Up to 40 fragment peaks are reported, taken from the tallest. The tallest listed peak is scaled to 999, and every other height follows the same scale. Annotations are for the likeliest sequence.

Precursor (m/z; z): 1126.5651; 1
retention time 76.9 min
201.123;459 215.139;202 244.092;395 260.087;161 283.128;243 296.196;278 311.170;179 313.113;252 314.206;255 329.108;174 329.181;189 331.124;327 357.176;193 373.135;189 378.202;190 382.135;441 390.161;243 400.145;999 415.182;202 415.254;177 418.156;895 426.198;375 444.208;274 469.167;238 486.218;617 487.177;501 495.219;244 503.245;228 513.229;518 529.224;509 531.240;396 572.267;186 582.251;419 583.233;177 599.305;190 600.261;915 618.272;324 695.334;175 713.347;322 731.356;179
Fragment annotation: 283.13 -> y2 +TY | 418.16 -> b5 | 531.24 -> b6 +I | 618.27 -> b7 +S | 731.36 -> b8 +L | 378.20 -> y3-H2O | 400.15 -> b5-H2O | 513.23 -> b6-H2O | 600.26 -> b7-H2O | 713.35 -> b8-H2O | 390.16 -> a5 | 503.25 -> a6 | 244.09 -> DGA internal | 260.09 -> SDG internal | 296.20 -> ISL-H2O internal | 314.21 -> ISL internal | 329.18 -> GAIS internal | 331.12 -> SDGA internal | 357.18 -> DGAI internal | 415.25 -> SLLT internal
Proposed sequence: SSDGAISLLTY
Estimated probability: 99%
Modified residues: none | Monoisotopic mass: 1125.5554 Da | Error: +2.2 ppm | Bonds covered: 5 of 10 | Protein: Protein SEC13 homolog (SEC13, P55735) | Location: 124-134 | Precursor neutral mass: 1125.558 Da

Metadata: The sample comes from Homo sapiens. Sample conditions: strain: C8166; material: T cell line cells; treatment: uninfected; extract: HLA class I-bound peptides (W6/32 immunoprecipitation). No enzymatic digestion preceded the measurement of these peptides. Spectrometer: Orbitrap Fusion Lumos.